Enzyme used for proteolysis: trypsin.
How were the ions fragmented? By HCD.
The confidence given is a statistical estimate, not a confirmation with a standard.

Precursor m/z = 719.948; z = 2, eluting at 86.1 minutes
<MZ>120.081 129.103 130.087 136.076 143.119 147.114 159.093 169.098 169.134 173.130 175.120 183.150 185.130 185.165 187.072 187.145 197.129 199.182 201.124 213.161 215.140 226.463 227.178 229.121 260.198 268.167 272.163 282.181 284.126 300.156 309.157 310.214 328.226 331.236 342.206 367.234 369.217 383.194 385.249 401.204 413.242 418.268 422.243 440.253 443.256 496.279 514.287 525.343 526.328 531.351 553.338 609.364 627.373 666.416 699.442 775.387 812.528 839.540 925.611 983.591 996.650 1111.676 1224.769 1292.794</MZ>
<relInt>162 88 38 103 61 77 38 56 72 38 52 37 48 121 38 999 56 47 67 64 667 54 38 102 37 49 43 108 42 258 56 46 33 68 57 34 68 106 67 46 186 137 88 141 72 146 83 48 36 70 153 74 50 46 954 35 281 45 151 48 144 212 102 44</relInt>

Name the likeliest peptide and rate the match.
TLLDALIPALSALK (99%)

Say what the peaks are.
{"147.114": "y(1)", "260.198": "y(2)", "331.236": "y(3)", "418.268": "y(4)", "531.351": "y(5)", "699.442": "y(7)", "812.528": "y(8)", "925.611": "y(9)", "996.650": "y(10)", "1111.676": "y(11)", "1224.769": "y(12)", "215.140": "b(2)", "328.226": "b(3)", "443.256": "b(4)", "514.287": "b(5)", "627.373": "b(6)", "1292.794": "b(13)", "129.103": "y(1)-H2O", "130.087": "y(1)-NH3", "197.129": "b(2)-H2O", "310.214": "b(3)-H2O", "496.279": "b(5)-H2O", "609.364": "b(6)-H2O", "187.145": "a(2)", "169.098": "internal PA", "173.130": "internal LS-CO", "185.130": "internal AL", "187.072": "internal DA", "199.182": "internal LL-CO", "201.124": "internal LS", "227.178": "internal LL", "229.121": "internal LD", "272.163": "internal ALS", "282.181": "internal IPA", "300.156": "internal LDA", "342.206": "internal LLD", "369.217": "internal PALS", "385.249": "internal LSAL", "413.242": "internal LLDA", "440.253": "internal PALSA", "553.338": "internal PALSAL"}

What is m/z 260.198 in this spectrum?
m/z 260.198 = y(2); the last 2 residues (LK), charge 1+.

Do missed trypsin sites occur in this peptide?
No, none.

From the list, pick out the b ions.
b2, b3, b4, b5, b6 and b13.

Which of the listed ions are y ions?
y1, y2, y3, y4, y5, y7, y8, y9, y10, y11 and y12.